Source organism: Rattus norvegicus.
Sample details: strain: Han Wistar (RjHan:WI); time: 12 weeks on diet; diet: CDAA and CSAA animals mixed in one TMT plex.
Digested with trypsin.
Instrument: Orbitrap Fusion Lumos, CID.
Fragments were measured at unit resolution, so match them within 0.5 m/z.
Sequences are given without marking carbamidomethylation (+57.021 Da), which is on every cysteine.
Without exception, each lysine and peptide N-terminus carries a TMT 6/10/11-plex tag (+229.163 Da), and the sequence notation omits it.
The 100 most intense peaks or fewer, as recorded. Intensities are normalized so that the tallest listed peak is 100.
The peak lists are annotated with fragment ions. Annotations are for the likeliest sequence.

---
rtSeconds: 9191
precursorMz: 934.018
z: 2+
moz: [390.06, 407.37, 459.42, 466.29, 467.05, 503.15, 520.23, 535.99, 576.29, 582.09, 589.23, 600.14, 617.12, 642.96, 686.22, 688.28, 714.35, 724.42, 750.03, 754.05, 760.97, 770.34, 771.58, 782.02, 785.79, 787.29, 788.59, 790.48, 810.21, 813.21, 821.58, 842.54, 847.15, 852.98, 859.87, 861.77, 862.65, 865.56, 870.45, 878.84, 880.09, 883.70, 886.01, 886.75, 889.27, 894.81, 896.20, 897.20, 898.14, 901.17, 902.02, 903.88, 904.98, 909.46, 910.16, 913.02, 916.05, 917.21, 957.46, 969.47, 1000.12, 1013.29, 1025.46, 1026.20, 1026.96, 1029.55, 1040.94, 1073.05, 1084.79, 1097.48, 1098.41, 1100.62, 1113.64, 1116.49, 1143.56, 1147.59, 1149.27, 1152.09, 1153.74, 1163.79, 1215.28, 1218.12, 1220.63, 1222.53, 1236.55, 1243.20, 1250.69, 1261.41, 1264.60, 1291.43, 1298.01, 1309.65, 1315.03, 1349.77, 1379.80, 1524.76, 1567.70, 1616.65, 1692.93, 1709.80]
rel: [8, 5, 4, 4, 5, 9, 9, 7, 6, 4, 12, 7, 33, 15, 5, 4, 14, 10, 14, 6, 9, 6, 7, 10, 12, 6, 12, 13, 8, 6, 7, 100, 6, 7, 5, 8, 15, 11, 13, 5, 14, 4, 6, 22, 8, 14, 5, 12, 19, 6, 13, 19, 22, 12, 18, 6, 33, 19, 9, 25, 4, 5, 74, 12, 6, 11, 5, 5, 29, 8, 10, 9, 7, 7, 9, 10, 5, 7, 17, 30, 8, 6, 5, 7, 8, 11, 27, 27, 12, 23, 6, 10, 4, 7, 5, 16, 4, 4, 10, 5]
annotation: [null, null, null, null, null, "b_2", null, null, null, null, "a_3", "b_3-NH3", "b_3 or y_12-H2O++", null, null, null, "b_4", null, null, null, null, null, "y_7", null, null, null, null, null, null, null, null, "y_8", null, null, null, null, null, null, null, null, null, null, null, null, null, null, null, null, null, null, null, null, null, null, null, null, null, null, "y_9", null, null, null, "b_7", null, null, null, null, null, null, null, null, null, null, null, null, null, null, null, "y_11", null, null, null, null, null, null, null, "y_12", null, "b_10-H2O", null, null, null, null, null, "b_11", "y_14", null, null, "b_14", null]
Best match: LCNPPVN[+0.9840]AVSPTVIR
Match probability: 99%
Modified residues: deamidation on N7
Calculated monoisotopic mass: 1866.0236 Da
Intensity explained: 29%
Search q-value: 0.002
Organism: Rattus norvegicus
Residues whose order the peaks leave open: P5-V6, V9-P11, T12-I14